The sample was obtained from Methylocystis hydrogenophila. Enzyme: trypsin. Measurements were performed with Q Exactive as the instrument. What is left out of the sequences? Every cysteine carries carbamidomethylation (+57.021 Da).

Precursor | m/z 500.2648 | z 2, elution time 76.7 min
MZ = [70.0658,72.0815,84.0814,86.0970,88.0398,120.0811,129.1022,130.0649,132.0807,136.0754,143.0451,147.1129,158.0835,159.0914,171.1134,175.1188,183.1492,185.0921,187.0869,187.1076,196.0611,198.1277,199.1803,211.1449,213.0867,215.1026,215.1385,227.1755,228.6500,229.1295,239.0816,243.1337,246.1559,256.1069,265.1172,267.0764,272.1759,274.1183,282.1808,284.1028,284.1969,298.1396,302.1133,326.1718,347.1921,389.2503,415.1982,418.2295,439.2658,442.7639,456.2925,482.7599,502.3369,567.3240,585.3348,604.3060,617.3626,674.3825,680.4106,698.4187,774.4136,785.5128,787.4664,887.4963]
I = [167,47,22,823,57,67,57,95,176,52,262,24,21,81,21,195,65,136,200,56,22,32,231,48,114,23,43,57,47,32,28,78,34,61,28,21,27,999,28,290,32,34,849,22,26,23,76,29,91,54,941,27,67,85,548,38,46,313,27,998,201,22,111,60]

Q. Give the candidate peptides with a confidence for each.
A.
1. DWLEPLAR (0.99)

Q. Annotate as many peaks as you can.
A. 175.1188 [y1], 246.1559 [y2], 456.2925 [y4], 228.6500 [y4^2+], 585.3348 [y5], 698.4187 [y6], 302.1133 [b2], 415.1982 [b3], 229.1295 [y2-NH3], 439.2658 [y4-NH3], 567.3240 [y5-H2O], 680.4106 [y6-H2O], 284.1028 [b2-H2O], 88.0398 [a1], 274.1183 [a2], 183.1492 [int PL-CO], 211.1449 [int PL], 215.1385 [int LE-CO], 243.1337 [int LE], 282.1808 [int PLA], 70.0658 [imm. P], 86.0970 [imm. L/I], 159.0914 [imm. W]
Apparently also in the isolation window: LLGLWAAEK (2+), giving 147.1129 [y1], 227.1755 [b2], 284.1969 [b3], 347.1921 [y3], 418.2295 [y4], 604.3060 [y5], 774.4136 [y7], 887.4963 [y8]